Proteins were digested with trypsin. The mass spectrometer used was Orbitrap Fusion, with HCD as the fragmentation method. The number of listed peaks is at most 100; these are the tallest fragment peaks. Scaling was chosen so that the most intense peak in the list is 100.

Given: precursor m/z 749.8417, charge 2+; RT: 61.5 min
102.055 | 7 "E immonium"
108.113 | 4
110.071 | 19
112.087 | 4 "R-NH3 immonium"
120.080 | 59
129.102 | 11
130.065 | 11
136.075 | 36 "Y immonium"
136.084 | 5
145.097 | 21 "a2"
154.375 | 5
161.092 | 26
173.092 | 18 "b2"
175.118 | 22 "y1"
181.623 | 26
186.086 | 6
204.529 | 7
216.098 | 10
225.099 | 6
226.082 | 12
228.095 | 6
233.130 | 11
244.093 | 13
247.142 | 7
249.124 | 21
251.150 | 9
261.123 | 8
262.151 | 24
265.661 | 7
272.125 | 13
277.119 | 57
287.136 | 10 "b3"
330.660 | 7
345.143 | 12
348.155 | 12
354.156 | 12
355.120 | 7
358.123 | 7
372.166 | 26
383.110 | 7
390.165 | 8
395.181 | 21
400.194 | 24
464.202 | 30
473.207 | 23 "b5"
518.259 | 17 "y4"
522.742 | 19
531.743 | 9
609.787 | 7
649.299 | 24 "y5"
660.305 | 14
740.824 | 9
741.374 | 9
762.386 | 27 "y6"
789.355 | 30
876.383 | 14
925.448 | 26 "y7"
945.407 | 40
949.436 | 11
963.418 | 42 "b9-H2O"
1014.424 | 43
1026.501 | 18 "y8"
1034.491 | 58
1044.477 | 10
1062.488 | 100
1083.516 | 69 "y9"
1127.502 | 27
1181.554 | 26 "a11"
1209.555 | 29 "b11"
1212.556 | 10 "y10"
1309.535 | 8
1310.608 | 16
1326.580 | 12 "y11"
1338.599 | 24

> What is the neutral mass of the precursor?
1497.669 Da, which is the difference m/z − 1.00728 multiplied by 2.

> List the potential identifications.
1. TANEGTYLMEVDR | secure

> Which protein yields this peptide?
Probable methyltransferase PMT14 (At4g18030, Q94EJ6), residues 284 to 296.

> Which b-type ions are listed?
b2, b3, b5 and b11.